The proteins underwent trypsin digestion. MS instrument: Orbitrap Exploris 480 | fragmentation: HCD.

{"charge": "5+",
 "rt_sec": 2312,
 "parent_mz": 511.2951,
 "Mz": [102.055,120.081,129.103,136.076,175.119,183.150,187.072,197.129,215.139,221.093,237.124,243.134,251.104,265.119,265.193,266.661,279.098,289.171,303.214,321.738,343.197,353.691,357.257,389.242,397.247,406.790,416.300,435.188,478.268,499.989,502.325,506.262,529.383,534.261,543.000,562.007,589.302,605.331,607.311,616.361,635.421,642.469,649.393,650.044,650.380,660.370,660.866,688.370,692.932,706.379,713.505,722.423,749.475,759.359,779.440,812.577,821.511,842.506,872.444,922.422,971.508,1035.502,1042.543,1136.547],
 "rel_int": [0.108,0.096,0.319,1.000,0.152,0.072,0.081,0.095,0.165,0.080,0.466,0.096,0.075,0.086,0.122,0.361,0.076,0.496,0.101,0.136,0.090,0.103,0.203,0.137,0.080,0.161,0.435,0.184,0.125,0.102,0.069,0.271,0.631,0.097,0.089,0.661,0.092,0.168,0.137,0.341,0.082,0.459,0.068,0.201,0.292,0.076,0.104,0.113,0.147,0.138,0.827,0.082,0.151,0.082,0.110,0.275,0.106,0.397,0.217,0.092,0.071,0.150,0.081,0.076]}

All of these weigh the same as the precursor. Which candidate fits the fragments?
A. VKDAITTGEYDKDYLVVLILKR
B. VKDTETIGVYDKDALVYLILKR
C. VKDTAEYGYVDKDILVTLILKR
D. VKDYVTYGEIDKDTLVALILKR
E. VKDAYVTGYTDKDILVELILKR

Option: D; peptide: VKDYVTYGEIDKDTLVALILKR. Matched b and y ions: 8 for A, 8 for B, 8 for C, 25 for D and 8 for E.

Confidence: confident
Fragment assignments: 102.055 Imm-E, 136.076 Imm-Y, 175.119 y1, 187.072 internal-GE, 197.129 internal-TL-H2O, 215.139 internal-TL, 221.093 internal-YG, 237.124 internal-TY-CO, 243.134 internal-EI, 251.104 internal-DY-CO, 265.119 internal-TY, 265.193 y4 2+, 279.098 internal-DY, 303.214 y2, 321.738 y5 2+, 343.197 b3, 353.691 b6 2+, 357.257 y6 2+, 406.790 y7 2+, 416.300 y3, 478.268 a4, 499.989 y13 3+, 506.262 b4, 529.383 y4, 543.000 y14 3+, 562.007 y15 3+, 605.331 b5, 616.361 y16 3+, 635.421 y11 2+, 642.469 y5, 650.044 y17 3+, 650.380 y17 3+ 13C, 688.370 b6-H2O, 692.932 y12 2+, 706.379 b6, 713.505 y6, 749.475 y13 2+, 812.577 y7, 842.506 y15 2+